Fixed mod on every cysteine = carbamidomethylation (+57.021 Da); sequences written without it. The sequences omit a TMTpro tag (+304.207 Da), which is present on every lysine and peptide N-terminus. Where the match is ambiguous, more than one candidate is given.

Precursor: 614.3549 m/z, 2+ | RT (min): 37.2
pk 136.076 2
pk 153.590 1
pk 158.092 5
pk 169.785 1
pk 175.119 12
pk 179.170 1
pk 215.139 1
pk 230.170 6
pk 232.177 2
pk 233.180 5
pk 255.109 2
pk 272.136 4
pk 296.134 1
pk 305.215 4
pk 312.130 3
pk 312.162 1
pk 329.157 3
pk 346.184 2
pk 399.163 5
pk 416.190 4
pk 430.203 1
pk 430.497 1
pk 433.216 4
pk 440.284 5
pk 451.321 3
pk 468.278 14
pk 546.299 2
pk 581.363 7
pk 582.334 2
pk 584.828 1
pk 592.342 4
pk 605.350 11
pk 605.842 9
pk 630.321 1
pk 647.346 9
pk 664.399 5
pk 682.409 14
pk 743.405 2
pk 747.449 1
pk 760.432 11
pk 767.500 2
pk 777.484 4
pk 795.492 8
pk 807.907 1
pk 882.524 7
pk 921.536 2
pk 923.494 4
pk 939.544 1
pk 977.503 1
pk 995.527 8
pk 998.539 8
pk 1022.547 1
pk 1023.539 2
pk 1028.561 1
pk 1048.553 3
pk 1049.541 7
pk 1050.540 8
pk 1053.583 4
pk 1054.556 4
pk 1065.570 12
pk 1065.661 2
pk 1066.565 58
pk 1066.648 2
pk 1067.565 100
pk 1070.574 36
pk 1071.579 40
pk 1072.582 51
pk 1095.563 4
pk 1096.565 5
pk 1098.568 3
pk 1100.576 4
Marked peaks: 175.119 (y1); 346.184 (y3); 433.216 (y4); 546.299 (y5); 647.346 (y6); 760.432 (y7); 468.278 (b1); 581.363 (b2); 682.409 (b3); 795.492 (b4); 882.524 (b5); 939.544 (b6); 1053.583 (b7); 158.092 (y1-NH3); 272.136 (y2-NH3); 329.157 (y3-NH3); 416.190 (y4-NH3); 630.321 (y6-NH3); 743.405 (y7-NH3); 664.399 (b3-H2O); 777.484 (b4-H2O); 921.536 (b6-H2O); 440.284 (a1); 767.500 (a4); 605.350 (precursor-H2O^2); 605.842 (precursor-NH3^2); 136.076 (imm(Y)); 305.215 (intact tag)
Best hit: YITISGNR 99%
Modified residues: only the fixed ones | Precursor error: +0.7 ppm | Bonds covered: 7 of 7 | Protein: Dystonin (Dst, Q91ZU6) | Position in protein: 3908-3915 | Species: Mus musculus

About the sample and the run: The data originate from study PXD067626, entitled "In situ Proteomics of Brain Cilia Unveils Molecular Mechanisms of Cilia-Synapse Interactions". The sample was taken from Mus musculus. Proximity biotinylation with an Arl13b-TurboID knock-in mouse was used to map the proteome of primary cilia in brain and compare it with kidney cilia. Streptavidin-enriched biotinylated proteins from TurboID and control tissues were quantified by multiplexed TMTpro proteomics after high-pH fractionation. Streptavidin bead enrichment of biotinylated proteins, on-bead trypsin digestion, TMTpro labelling, pooling, high-pH reversed-phase fractionation (6 or 12 fractions); nanoLC on Accucore C18 with FAIMS on Orbitrap Exploris 480 or Ascend, HCD MS2. Protein cleavage by trypsin. Note that fragmentation was by HCD.